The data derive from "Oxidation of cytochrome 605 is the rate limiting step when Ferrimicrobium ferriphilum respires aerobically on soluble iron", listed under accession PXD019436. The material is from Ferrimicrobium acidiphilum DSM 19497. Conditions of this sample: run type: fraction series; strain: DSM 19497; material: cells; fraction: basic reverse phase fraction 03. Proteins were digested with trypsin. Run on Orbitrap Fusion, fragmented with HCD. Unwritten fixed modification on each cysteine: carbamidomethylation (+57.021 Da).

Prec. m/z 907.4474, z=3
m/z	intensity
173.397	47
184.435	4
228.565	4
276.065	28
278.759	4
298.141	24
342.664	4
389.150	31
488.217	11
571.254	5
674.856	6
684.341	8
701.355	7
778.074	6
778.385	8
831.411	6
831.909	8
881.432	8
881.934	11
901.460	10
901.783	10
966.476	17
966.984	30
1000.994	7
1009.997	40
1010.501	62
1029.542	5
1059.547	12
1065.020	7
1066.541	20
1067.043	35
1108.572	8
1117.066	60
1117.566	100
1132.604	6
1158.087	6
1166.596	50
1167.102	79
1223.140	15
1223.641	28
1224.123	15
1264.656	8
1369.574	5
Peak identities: 778.385 -> y7 | 1059.547 -> y10 | 881.432 -> y16^2+ | 966.476 -> y18^2+ | 1009.997 -> y19^2+ | 1066.541 -> y20^2+ | 1117.066 -> y21^2+ | 1166.596 -> y22^2+ | 1223.140 -> y23^2+ | 276.065 -> b2 | 389.150 -> b3 | 488.217 -> b4 | 1065.020 -> b19^2+ | 1000.994 -> y19-H2O^2+ | 1158.087 -> y22-NH3^2+ | 571.254 -> b5-H2O | 684.341 -> b6-H2O | 901.783 -> parent-NH3^3+ | 881.934 -> y16^2+ 13C | 966.984 -> y18^2+ 13C | 1010.501 -> y19^2+ 13C | 1067.043 -> y20^2+ 13C | 1117.566 -> y21^2+ 13C | 1167.102 -> y22^2+ 13C | 1223.641 -> y23^2+ 13C
Proposed peptide: DCIVTISGISHHHGFPALWTTDAGK, probability 0.90
Formula: C121H182N34O36S
Intensity explained: 80%
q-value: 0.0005
From protein: Uncharacterized protein (FEAC_28420, A0A0D8FT56)
Residues: 514-538
Protein's organism: Ferrimicrobium acidiphilum
Observed mass: 2719.320 Da